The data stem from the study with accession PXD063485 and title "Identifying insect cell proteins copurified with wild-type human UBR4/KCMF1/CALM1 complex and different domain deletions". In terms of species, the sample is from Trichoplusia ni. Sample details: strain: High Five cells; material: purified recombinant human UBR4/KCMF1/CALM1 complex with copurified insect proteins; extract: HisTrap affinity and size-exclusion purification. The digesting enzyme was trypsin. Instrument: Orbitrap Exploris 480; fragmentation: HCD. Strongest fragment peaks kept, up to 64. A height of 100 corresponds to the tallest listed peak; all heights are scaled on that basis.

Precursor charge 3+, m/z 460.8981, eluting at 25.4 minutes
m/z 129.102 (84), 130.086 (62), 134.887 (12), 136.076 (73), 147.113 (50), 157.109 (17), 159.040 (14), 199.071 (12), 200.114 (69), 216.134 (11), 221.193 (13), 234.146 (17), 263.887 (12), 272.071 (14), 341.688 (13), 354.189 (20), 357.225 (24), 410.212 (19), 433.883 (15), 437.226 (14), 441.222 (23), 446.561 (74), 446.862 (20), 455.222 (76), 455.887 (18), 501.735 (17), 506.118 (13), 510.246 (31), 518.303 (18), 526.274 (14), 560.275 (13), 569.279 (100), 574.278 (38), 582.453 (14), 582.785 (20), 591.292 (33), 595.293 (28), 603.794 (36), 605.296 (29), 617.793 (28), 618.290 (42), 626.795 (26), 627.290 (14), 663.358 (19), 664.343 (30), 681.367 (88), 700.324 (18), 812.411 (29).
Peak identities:
mz,ion
147.11,y1 +K
234.15,y2 +S
518.30,y4 +RQ
681.37,y5 +Y
812.41,y6 +M
591.29,y10^2
200.11,b1 +(+43.01)-R
354.19,b3 +PG
569.28,b5 +TN
700.32,b6 +M
510.25,b8^2 +YR
574.28,b9^2 +Q
617.79,b10^2 +S
129.10,y1-H2O
130.09,y1-NH3
216.13,y2-H2O
663.36,y5-H2O
664.34,y5-NH3
582.79,y10-NH3^2
437.23,b4-H2O
501.74,b8-NH3^2
455.22,p-NH3^3
136.08,Imm-Y
618.29,b10^2 iso1
Candidate: (+43.01)-RPGTNMYRQSK (prob. 90%)
Modifications: carbamylation on the N-terminus
Theoretical neutral mass: 1379.6728 Da
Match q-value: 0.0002
Protein: BMP-binding endothelial regulator protein (LOC113504659, A0A7E5WRU1)
Measured neutral mass: 1379.672 Da
Order taken from the database: P2-G3, T4-N5